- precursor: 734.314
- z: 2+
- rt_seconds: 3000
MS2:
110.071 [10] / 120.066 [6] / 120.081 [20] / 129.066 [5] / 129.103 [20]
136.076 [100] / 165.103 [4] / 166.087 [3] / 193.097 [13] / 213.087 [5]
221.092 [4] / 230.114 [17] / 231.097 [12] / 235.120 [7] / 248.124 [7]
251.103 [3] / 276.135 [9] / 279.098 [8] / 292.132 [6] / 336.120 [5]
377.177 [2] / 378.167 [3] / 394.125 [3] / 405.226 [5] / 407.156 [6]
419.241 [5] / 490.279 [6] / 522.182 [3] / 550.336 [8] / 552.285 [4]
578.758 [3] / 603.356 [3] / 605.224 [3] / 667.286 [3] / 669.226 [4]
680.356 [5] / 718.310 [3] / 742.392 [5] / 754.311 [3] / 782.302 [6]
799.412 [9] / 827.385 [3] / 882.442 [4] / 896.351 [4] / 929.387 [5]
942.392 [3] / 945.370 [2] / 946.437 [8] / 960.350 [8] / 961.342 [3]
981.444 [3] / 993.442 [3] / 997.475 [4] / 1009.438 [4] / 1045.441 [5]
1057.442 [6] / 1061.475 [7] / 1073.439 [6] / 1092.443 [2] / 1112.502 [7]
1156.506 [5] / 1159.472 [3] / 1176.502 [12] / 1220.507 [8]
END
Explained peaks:
  136.076 immonium Y
  120.081 immonium F
  230.114 y2-18
  193.097 internal GY-28
  231.097 y2-17
  1176.502 y10
  110.071 immonium H
  799.412 y7
  276.135 internal FQ
  946.437 y8
  279.098 internal YD
  1220.507 b11
  960.350 b9
  248.124 y2
  235.120 internal PH
  1061.475 y9
  1112.502 y10-64
  292.132 b3
  407.156 b4
  120.066 y1
  1073.439 b10
  1045.441 a10
  336.120 internal GYD
  405.226 internal GPHI
  1156.506 b11-64
  129.066 b2
  742.392 y6
  669.226 b6
  997.475 y9-64
  1009.438 b10-64
  221.092 internal GY
  896.351 b9-64
  605.224 b6-64
  394.125 internal YDD
  1159.472 y10-17
  522.182 b5
  378.167 y3-17
  251.103 internal YD-28
  377.177 y3-18
Matches:
1. AGYDDM[Oxidation]GPHIFQT [near certain]
Elemental formula: C64H90N16O22S | Protein match: Proteasome subunit alpha type-1 (PSMA1, P25786) | Residues the ladder does not order: A1-G2, P8-H9

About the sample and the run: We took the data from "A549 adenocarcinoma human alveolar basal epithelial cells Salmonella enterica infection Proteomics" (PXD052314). Species in the dataset: Escherichia coli and Homo sapiens. Sample conditions: strain: A549; material: cells. Enzyme: none (no digestion step). Instrument and fragmentation method: Orbitrap Exploris 480, HCD.